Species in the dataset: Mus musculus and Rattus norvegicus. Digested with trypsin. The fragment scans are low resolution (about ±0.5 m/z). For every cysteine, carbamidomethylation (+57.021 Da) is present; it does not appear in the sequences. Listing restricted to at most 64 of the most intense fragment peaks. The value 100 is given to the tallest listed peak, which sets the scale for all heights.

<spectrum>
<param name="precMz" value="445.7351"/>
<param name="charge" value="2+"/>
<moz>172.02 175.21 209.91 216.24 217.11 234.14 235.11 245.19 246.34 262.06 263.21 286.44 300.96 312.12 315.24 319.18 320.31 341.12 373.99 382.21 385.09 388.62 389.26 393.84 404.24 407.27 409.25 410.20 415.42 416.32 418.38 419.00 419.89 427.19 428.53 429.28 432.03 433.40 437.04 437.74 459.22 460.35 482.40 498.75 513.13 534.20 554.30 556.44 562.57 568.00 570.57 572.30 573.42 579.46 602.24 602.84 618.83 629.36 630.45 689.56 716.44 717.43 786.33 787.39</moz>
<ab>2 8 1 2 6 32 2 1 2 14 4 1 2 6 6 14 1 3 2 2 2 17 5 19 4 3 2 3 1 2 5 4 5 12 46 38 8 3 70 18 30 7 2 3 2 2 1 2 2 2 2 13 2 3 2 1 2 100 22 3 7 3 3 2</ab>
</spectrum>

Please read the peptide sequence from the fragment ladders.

Precursor neutral mass is 889.456 Da (m/z 445.7351, charge state 2+).

From a start of water plus a proton (19.018), the y ions read from the C-terminal end:
y1 175.21: +156.19 = R
y2 312.12: +136.91 = H
y3 459.22: +147.10 = F
y4 572.30: +113.08 = L/I
y5 629.36: +57.06 = G
MH+ exceeds the last y ion by 261.10, corresponding to a gap that may be C(+57.02) + T, or F + N, or M(+15.99) + N (this step gives no order)

b series, N-terminal end first, starting from the mass of a proton (1.007):
b2 262.06: +261.05 = a gap that may be C(+57.02) + T, or F + N, or M(+15.99) + N (this step gives no order)
b3 319.18: +57.12 = G
b? 716.44: +397.26 = an unresolved gap
What is left from the last b ion to MH+ less water: 156.01 = R

The steps fix (261.05 Da)GLFHR, where a mass stands for residues that they leave open. Read L as L or I.

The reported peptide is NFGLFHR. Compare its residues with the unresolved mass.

261.05 Da is NF, whose residues add up to 261.111.
The whole peptide comes to 889.456 Da, against 889.456 measured.

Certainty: 99%
Fragment ions:
- y1, 175.21
- a2, 234.14
- b2, 262.06
- y2, 312.12
- y5²⁺, 315.24
- b3, 319.18
- y6²⁺, 388.62
- a4, 404.24
- parent-H2O²⁺, 437.04
- y3, 459.22
- y3 M+1, 460.35
- y4, 572.30
- y4 M+1, 573.42
- y5, 629.36
- y5 M+1, 630.45
- b6, 716.44
- b6 M+1, 717.43